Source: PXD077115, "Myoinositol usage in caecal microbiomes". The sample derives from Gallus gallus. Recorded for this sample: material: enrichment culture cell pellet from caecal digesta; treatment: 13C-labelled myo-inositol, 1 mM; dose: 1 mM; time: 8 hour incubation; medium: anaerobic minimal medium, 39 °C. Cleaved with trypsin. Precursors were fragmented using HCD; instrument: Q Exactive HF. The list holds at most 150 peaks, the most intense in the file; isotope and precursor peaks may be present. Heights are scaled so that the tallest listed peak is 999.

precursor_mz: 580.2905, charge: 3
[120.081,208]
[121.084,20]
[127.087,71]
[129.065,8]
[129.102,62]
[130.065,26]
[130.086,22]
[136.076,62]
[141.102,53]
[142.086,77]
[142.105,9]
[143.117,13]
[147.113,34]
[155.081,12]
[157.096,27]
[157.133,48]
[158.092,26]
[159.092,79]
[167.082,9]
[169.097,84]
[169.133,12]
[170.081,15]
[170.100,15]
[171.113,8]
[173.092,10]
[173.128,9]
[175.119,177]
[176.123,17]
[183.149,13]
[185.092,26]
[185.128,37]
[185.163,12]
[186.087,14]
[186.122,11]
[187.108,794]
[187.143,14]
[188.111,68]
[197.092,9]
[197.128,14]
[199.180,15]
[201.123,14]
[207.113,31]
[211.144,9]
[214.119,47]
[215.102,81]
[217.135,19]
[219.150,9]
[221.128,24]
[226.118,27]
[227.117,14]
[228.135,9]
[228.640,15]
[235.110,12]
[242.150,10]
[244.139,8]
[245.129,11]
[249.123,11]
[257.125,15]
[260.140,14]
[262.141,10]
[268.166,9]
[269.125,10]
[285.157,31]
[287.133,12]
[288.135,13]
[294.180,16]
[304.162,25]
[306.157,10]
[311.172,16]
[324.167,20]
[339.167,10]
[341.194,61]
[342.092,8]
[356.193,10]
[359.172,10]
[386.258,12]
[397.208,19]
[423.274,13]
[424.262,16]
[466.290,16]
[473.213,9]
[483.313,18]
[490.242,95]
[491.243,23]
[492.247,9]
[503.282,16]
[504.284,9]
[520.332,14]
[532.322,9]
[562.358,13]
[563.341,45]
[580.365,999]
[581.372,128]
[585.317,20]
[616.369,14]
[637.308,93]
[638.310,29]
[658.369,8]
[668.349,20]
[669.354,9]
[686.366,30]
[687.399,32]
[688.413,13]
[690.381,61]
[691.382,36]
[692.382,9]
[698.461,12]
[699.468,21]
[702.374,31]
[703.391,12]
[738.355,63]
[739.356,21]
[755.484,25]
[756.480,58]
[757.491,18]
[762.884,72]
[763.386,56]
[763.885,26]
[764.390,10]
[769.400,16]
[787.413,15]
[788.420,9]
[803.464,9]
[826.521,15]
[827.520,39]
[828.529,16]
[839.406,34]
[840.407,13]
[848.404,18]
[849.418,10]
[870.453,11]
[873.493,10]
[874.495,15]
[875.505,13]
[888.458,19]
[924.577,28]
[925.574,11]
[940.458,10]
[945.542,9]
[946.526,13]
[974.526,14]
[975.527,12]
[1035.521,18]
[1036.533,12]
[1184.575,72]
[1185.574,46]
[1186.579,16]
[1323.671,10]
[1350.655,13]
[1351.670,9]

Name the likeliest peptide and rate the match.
{"DVPSRPFTTTFWER": 0.99}

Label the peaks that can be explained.
y1: 175.119
y2: 304.162
y3: 490.242
y4: 637.308
y5: 738.355
y6: 839.406
y7: 940.458
y9: 1184.575
y12^2+: 762.884
b2: 215.102
y1-17: 158.092
y2-17: 287.133
y3-17: 473.213
b2-18: 197.092
a2: 187.108
internal-PS-28: 157.096
internal-PS-18: 167.082
internal-VP-28: 169.133
internal-PS: 185.092
internal-VP: 197.128
internal-PF-28: 217.135
internal-FT-28: 221.128
internal-SR: 244.139
internal-PF: 245.129
internal-FT: 249.123
internal-PSR: 341.194
internal-PSRPF: 585.317
internal-PSRPFT: 686.366
immonium F: 120.081
immonium W: 159.092
immonium F isotope: 121.084
y1 isotope: 176.123
a2 isotope: 188.111
y3 isotope: 491.243
y3 2nd isotope: 492.247
y4 isotope: 638.310
y5 isotope: 739.356
y12^2+ isotope: 763.386
y12^2+ 2nd isotope: 763.885
y12^2+ 3rd isotope: 764.390
y6 isotope: 840.407
y9 isotope: 1185.574
y9 2nd isotope: 1186.579

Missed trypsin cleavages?
Missed sites: 0.

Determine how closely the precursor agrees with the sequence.
Error in ppm: +1.3 (calculated m/z 580.2898).

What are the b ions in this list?
b2.